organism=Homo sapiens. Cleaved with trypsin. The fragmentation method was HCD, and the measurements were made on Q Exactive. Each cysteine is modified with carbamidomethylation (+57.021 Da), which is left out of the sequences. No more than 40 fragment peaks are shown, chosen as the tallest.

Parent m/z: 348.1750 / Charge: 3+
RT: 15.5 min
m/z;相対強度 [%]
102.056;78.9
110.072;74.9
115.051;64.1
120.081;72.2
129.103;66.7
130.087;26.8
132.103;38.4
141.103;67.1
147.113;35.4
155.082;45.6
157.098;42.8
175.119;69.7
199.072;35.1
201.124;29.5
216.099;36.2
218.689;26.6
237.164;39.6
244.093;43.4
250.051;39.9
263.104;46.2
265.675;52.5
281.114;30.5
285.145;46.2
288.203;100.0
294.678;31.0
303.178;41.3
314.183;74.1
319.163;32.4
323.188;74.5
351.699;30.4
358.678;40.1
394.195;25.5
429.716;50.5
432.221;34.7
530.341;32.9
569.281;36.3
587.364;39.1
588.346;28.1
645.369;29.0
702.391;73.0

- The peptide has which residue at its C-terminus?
  Arginine, written R.

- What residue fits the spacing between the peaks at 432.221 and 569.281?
  Gap 137.060: histidine (H), residue mass 137.059.

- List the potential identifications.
  SPAAFHEQR
How sure: 0.99

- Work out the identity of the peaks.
  y1 at 175.119 | y2 at 303.178 | y3 at 432.221 | y4 at 569.281 | y4++ at 285.145 | y5++ at 358.678 | y6++ at 394.195 | y7++ at 429.716 | y8+++ at 319.163 | a2 at 157.098 | imm. E at 102.056 | imm. H at 110.072 | imm. F at 120.081